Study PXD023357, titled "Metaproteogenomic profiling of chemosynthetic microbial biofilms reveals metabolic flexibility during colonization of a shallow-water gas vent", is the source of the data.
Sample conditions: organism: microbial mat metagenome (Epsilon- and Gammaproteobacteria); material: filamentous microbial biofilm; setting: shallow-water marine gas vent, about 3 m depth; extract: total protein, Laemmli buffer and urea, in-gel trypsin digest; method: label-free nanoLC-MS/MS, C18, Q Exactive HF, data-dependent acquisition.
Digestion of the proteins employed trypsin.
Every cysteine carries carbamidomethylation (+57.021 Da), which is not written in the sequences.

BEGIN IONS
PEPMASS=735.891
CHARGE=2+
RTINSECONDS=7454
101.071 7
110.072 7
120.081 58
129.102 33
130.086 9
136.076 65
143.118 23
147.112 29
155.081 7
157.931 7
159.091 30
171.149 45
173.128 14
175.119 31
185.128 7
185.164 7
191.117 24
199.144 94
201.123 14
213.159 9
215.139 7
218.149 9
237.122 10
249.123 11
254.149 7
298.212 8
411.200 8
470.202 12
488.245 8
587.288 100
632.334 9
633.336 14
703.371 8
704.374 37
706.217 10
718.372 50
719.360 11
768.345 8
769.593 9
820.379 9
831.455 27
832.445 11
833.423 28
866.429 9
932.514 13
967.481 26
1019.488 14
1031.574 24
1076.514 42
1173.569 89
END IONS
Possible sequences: {"VVVPGWEANLCVK": "99%"}
Mods: only the fixed ones
Matched intensity: 52%
Precursor neutral mass: 1469.767 Da
Order taken from the database: N9-V12
Fragment ions: y1 (147.11) | y5 (633.34) | y6 (704.37) | y7 (833.42) | y8 (1019.49) | y9 (1076.51) | y10 (1173.57) | y10^2 (587.29) | b2 (199.14) | b3 (298.21) | y1-H2O (129.10) | y1-NH3 (130.09) | a2 (171.15) | int PG (155.08) | int VPG (254.15) | int PGWE (470.20) | immonium W (159.09)